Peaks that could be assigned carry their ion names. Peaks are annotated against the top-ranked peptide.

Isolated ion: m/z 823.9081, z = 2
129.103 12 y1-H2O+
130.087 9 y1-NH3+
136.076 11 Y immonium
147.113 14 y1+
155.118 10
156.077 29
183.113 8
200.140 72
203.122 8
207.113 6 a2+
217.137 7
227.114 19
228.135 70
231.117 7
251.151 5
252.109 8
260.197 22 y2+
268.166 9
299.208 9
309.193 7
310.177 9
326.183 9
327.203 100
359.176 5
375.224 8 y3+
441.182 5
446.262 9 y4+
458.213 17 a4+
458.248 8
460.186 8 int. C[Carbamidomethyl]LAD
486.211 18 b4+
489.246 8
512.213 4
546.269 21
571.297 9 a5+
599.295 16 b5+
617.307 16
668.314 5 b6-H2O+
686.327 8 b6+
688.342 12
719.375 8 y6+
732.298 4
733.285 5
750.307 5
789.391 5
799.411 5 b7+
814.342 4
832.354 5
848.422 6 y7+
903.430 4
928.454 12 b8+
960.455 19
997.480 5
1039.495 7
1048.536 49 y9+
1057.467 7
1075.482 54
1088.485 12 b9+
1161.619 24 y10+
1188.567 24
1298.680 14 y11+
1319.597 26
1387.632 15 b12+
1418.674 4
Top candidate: AYNHLSLEC[Carbamidomethyl]LADLK, high
Modified residues: carbamidomethylation on C9 | Chemical formula: C72H115N19O23S | Explained intensity: 33% | Cleavages seen: 11 of 13 | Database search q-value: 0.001 | Precursor neutral mass: 1645.802 Da | Residues whose order the peaks leave open: A1-N3

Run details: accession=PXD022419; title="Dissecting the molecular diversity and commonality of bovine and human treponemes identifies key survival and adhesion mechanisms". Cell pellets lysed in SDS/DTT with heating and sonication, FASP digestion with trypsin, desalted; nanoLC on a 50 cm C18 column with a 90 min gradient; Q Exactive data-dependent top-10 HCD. Recorded for this sample: organism: Treponema phagedenis; material: cell pellet. Enzyme used for proteolysis: trypsin. Instrument | Q Exactive.